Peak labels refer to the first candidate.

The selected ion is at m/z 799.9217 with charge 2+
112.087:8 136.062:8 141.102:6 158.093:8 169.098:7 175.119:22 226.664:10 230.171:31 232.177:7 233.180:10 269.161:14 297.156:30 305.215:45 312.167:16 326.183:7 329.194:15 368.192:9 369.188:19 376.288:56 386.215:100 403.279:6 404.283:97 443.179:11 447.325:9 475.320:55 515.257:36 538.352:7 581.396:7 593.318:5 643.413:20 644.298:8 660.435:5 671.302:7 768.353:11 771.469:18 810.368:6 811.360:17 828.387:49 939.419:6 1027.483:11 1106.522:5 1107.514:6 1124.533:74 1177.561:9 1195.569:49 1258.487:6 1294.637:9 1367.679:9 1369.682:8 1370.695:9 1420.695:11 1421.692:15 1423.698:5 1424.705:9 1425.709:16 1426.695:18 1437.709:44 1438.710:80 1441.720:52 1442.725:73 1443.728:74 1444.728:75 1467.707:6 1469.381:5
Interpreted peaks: y1 175.119, y3 329.194, y4 386.215, y5 515.257, y6 644.298, y8 828.387, y10 1027.483, y11 1124.533, y12 1195.569, b1 404.283, b2 475.320, b4 643.413, b5 771.469, y1-NH3 158.093, y3-NH3 312.167, y4-NH3 369.188, y8-H2O 810.368, y8-NH3 811.360, y9-NH3 939.419, y11-H2O 1106.522, y11-NH3 1107.514, y12-H2O 1177.561, a1 376.288, a2 447.325, int AP-CO 141.102, int AP 169.098, int PAQ 297.156, int APAQ 368.192, int PSEE 443.179, imm. R-NH3 112.087, intact tag 305.215
First choice: (+304.21)-VAPAQPSEEGPGR
Confidence in the match: near certain
Could also be: nothing close
Error: -6.0 ppm | Matched intensity: 56% | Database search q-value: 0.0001 | Species: Homo sapiens | Stretches of unproven order: P6-S7, P11-G12

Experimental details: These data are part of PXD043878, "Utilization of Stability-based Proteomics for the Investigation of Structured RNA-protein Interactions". In terms of species, the sample is from Homo sapiens. Sample details: strain: LNCaP; material: nuclear lysate. Peptides were produced with trypsin as the protease. For these measurements the instrument was Orbitrap Exploris 480 and fragmentation was done by HCD.